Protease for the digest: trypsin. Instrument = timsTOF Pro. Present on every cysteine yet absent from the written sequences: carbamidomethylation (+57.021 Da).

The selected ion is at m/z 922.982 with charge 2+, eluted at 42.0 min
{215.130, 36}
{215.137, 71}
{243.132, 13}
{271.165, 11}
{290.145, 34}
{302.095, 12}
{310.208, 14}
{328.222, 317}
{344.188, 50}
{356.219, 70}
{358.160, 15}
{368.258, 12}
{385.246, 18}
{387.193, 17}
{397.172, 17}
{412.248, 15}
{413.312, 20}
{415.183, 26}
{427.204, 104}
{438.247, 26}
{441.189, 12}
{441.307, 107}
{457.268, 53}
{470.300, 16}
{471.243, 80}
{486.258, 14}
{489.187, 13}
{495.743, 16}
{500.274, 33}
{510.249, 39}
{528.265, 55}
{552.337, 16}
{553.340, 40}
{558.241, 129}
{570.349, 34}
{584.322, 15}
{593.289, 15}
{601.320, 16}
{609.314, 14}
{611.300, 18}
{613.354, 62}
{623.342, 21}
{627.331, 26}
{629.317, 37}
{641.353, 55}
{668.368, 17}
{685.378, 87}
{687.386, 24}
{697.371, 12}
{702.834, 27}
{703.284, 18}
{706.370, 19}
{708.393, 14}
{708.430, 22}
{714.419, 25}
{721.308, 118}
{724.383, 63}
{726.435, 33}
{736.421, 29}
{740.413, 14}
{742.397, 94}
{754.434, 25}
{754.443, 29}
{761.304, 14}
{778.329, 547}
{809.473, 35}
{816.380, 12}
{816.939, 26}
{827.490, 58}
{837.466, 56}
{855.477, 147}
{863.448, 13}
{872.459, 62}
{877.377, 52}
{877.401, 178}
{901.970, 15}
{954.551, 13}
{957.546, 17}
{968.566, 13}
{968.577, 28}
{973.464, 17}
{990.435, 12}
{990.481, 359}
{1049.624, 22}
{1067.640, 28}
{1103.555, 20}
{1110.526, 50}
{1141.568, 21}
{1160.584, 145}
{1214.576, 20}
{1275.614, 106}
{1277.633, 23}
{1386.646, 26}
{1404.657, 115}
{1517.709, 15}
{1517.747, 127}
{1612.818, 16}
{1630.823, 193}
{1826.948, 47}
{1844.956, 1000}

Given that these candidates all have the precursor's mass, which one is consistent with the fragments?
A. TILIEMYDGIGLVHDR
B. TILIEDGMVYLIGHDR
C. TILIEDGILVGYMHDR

Answer: C, TILIEDGILVGYMHDR. b and y ions matched: 13 for A, 16 for B and 25 for C.

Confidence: 99%
Ions assigned:
1844.956	precursor+
778.329	y6+
990.481	y8+
328.222	b3+
1630.823	y14+
877.401	y7+
855.477	b8+
1160.584	y10+
558.241	y4+
1517.747	y13+
721.308	y5+
1404.657	y12+
441.307	b4+
1275.614	y11+
427.204	y3+
742.397	b7+
685.378	b6+
471.243	int(LIED)
215.137	b2+
356.219	int(LIE)
724.383	b7-H2O+
872.459	y15++
827.490	a8+
837.466	b8-H2O+
570.349	b5+
290.145	y2+
1067.640	b10+
702.834	y12++
415.183	int(IEDG)
1386.646	y12-H2O+
1049.624	b10-H2O+
413.312	a4+
1103.555	y9+
973.464	y8-NH3+
552.337	b5-H2O+
495.743	y8++
1612.818	y14-H2O+
358.160	int(IED)
761.304	y6-NH3+
310.208	b3-H2O+
968.566	b9+
489.187	int(GYMH)
863.448	y15-H2O++
243.132	int(IE)
302.095	int(EDG)